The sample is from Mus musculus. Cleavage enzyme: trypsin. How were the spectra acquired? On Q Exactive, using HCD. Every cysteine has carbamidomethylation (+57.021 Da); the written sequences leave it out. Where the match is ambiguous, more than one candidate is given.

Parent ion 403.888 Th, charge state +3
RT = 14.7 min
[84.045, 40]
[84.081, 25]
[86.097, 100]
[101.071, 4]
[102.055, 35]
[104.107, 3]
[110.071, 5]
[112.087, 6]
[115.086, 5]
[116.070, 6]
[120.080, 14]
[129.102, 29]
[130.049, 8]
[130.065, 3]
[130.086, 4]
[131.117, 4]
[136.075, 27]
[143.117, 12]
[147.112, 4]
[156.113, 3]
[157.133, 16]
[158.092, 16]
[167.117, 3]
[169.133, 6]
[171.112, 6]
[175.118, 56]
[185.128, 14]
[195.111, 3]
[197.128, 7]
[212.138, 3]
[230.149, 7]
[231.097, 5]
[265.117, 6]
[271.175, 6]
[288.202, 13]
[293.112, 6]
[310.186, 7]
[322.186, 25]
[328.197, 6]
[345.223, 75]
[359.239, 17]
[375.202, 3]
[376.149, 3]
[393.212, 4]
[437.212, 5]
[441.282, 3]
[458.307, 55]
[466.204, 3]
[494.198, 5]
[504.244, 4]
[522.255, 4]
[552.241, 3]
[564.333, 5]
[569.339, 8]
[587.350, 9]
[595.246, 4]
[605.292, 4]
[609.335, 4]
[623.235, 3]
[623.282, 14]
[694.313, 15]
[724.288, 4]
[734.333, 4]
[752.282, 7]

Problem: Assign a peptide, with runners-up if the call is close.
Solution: TKYETELGLR
ID confidence: 99%
Runners-up: none close

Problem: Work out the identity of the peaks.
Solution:
Imm-E-18 84.045
Imm-K-17 84.081
Imm-L/I 86.097
Imm-E 102.055
Imm-R-17 112.087
Imm-Y 136.075
int LG-28 143.117
y1-17 158.092
int LG 171.112
y1 175.118
b2-18 212.138
b2 230.149
int ET 231.097
int YE-28 265.117
y2-17 271.175
y2 288.202
int YE 293.112
y3-17 328.197
y3 345.223
b3-18 375.202
b3 393.212
y4-17 441.282
y4 458.307
b4-18 504.244
b4 522.255
y5-18 569.339
y5 587.350
b5-18 605.292
b6-18 734.333